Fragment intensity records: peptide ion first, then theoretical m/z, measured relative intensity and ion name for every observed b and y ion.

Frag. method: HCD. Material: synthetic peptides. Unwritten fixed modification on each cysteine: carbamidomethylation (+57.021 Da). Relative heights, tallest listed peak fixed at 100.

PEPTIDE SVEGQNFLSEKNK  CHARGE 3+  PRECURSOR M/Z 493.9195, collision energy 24
147.113,1 "y1";187.108,16 "b2";261.156,2 "y2";303.166,1 "y5++";316.150,1 "b3";359.708,1 "y6++";389.251,1 "y3";433.243,1 "y7++"
490.264,2 "y8++";501.230,1 "b5";518.293,1 "y4";554.293,2 "y9++";582.804,22 "y10++";605.325,6 "y5";615.273,1 "b6";647.325,100 "y11++"
696.859,2 "y12++";718.409,4 "y6";762.342,1 "b7";865.478,2 "y7";979.521,2 "y8"

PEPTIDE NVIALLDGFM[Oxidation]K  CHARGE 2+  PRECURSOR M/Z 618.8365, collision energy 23
147.113,3 "y1";214.119,70 "b2";294.148,2 "y2";327.203,39 "b3";398.240,26 "b4";420.220,2 "y7++";441.217,2 "y3";455.739,1 "y8++"
498.238,12 "y4";511.324,17 "b5";512.281,22 "y9++";561.815,3 "y10++";613.265,22 "y5";624.408,7 "b6";726.349,30 "y6";739.435,3 "b7"
839.433,37 "y7";910.470,79 "y8";943.525,1 "b9";1023.554,100 "y9";1090.560,2 "b10"

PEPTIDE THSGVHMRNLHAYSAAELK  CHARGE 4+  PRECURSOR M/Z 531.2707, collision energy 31
147.113,59 "y1";239.114,70 "b2";260.197,65 "y2";424.212,47 "b11+++";447.891,26 "b12+++";460.277,5 "y4";495.256,18 "y9++";510.743,7 "b9++"
554.935,24 "b15+++";567.285,30 "b10++";578.615,7 "b16+++";618.346,61 "y6";621.629,9 "b17+++";628.656,100 "y17+++";635.815,24 "b11++";671.333,24 "b12++"
674.343,28 "y18+++";781.409,43 "y7";852.446,32 "y8";867.418,18 "b16++"

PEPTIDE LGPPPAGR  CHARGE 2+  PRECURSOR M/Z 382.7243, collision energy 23
171.113,3 "b2";200.619,1 "y4++";249.145,6 "y5++";268.166,2 "b3";297.672,100 "y6++";303.178,1 "y3";326.182,7 "y7++";365.218,1 "b4"
400.230,6 "y4";497.283,19 "y5";594.336,7 "y6";651.357,6 "y7"

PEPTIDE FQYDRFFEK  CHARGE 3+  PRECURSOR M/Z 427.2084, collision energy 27
147.113,15 "y1";276.134,10 "b2";276.155,1 "y2";355.666,1 "b5++";363.700,7 "y5++";421.214,6 "y6++";423.224,2 "y3";429.201,1 "b6++"
439.198,1 "b3";502.745,100 "y7++";566.775,42 "y8++";570.292,2 "y4";710.326,1 "b5";726.393,1 "y5";857.394,2 "b6";1004.462,2 "b7"
1004.484,2 "y7"

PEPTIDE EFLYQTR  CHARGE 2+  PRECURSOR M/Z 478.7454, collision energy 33
175.119,11 "y1";276.167,20 "y2";277.118,13 "b2";284.148,2 "y4++";340.690,1 "y5++";390.202,1 "b3";404.225,49 "y3";567.289,100 "y4"
680.373,62 "y5";827.441,4 "y6"

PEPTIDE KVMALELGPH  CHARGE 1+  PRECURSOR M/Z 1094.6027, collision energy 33
156.077,57 "y1";253.130,50 "y2";310.151,79 "y3";359.211,12 "b3";423.235,100 "y4";430.248,9 "b4";543.332,31 "b5";552.278,55 "y5"
665.362,31 "y6";672.375,75 "b6";736.399,25 "y7";785.459,89 "b7";842.480,68 "b8";867.439,27 "y8"

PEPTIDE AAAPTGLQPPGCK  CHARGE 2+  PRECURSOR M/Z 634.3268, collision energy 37
143.081,24 "b2";147.113,7 "y1";214.119,5 "b3";307.143,5 "y2";364.165,3 "y3";461.218,21 "y4";527.771,9 "y10++";558.270,100 "y5"
563.290,3 "y11++";686.329,2 "y6";799.413,2 "y7";856.435,14 "y8";957.482,14 "y9";1054.535,8 "y10"

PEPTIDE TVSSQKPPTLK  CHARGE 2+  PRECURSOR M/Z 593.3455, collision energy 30
147.113,13 "y1";201.123,50 "b2";260.197,6 "y2";288.155,10 "b3";361.245,2 "y3";375.187,2 "b4";406.255,1 "y7++";449.771,10 "y8++"
458.297,4 "y4";493.287,78 "y9++";503.246,4 "b5";542.822,13 "y10++";555.350,81 "y5";631.341,3 "b6";683.445,21 "y6";728.394,2 "b7"
811.504,9 "y7";898.536,19 "y8";926.494,5 "b9";985.568,100 "y9";1039.578,5 "b10";1084.636,1 "y10"

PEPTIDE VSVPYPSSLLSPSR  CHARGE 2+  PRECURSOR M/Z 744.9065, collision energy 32
175.119,1 "y1";187.108,8 "b2";286.176,1 "b3";359.204,5 "y3";383.229,1 "b4";446.236,10 "y4";472.264,38 "y9++";546.292,1 "b5"
553.796,9 "y10++";559.320,9 "y5";602.322,15 "y11++";651.856,7 "y12++";672.404,4 "y6";759.436,8 "y7";846.468,10 "y8";943.521,100 "y9"
1106.584,11 "y10";1203.637,71 "y11";1302.705,1 "y12";1389.737,1 "y13"